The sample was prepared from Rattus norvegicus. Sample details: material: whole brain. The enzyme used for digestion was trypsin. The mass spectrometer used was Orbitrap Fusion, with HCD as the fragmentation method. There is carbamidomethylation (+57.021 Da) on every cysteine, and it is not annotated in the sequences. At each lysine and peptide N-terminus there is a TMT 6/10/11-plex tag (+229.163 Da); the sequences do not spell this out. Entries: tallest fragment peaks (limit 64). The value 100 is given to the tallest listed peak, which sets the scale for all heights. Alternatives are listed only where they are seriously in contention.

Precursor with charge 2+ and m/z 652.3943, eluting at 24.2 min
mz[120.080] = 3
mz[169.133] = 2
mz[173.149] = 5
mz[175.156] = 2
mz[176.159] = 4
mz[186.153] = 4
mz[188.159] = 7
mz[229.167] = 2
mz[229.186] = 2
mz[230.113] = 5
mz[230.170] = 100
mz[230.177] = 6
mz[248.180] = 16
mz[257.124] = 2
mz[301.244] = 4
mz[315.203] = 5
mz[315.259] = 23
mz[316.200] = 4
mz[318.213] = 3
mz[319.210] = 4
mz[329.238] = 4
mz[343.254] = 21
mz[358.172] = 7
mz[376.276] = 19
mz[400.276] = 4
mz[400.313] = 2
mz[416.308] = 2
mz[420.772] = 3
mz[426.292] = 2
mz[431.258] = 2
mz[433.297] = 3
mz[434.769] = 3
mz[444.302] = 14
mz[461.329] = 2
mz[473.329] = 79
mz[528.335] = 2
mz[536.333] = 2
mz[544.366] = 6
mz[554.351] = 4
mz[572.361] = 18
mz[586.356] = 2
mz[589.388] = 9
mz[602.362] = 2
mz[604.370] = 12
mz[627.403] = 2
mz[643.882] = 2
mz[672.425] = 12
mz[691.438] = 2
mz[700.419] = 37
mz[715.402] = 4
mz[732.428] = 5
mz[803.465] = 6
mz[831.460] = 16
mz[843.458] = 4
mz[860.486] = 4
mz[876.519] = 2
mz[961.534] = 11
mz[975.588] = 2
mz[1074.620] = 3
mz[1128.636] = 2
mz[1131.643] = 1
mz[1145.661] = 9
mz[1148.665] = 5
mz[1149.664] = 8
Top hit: ITQQMPK
Reliability: 0.99
Mods: only the fixed ones
Chemical formula: C52[13C]8H104N12[15N]2O15S
Mass error: +0.4 ppm
Share of listed intensity explained: 74%
Bonds covered: 6 of 6
Taxon: Rattus norvegicus
Residues the ladder does not order: none
Peaks accounted for:
mz[120.080] = 3 [unassigned]
mz[169.133] = 2 [unassigned]
mz[173.149] = 5 [unassigned]
mz[175.156] = 2 [unassigned]
mz[176.159] = 4 [unassigned]
mz[186.153] = 4 [unassigned]
mz[188.159] = 7 [unassigned]
mz[229.167] = 2 [unassigned]
mz[229.186] = 2 [unassigned]
mz[230.113] = 5 [internal TQ]
mz[230.170] = 100 [intact tag]
mz[230.177] = 6 [unassigned]
mz[248.180] = 16 [unassigned]
mz[257.124] = 2 [internal QQ]
mz[301.244] = 4 [unassigned]
mz[315.203] = 5 [unassigned]
mz[315.259] = 23 [a1]
mz[316.200] = 4 [unassigned]
mz[318.213] = 3 [unassigned]
mz[319.210] = 4 [unassigned]
mz[329.238] = 4 [unassigned]
mz[343.254] = 21 [b1]
mz[358.172] = 7 [internal TQQ]
mz[376.276] = 19 [y1]
mz[400.276] = 4 [unassigned]
mz[400.313] = 2 [unassigned]
mz[416.308] = 2 [a2]
mz[420.772] = 3 [unassigned]
mz[426.292] = 2 [b2-H2O]
mz[431.258] = 2 [unassigned]
mz[433.297] = 3 [unassigned]
mz[434.769] = 3 [unassigned]
mz[444.302] = 14 [b2]
mz[461.329] = 2 [unassigned]
mz[473.329] = 79 [y2]
mz[528.335] = 2 [unassigned]
mz[536.333] = 2 [unassigned]
mz[544.366] = 6 [a3]
mz[554.351] = 4 [b3-H2O]
mz[572.361] = 18 [b3]
mz[586.356] = 2 [y3-H2O]
mz[589.388] = 9 [unassigned]
mz[602.362] = 2 [unassigned]
mz[604.370] = 12 [y3]
mz[627.403] = 2 [unassigned]
mz[643.882] = 2 [precursor-NH3(2+)]
mz[672.425] = 12 [a4]
mz[691.438] = 2 [unassigned]
mz[700.419] = 37 [b4]
mz[715.402] = 4 [y4-NH3]
mz[732.428] = 5 [y4]
mz[803.465] = 6 [a5]
mz[831.460] = 16 [b5]
mz[843.458] = 4 [y5-NH3]
mz[860.486] = 4 [y5]
mz[876.519] = 2 [unassigned]
mz[961.534] = 11 [y6]
mz[975.588] = 2 [unassigned]
mz[1074.620] = 3 [unassigned]
mz[1128.636] = 2 [unassigned]
mz[1131.643] = 1 [unassigned]
mz[1145.661] = 9 [unassigned]
mz[1148.665] = 5 [unassigned]
mz[1149.664] = 8 [unassigned]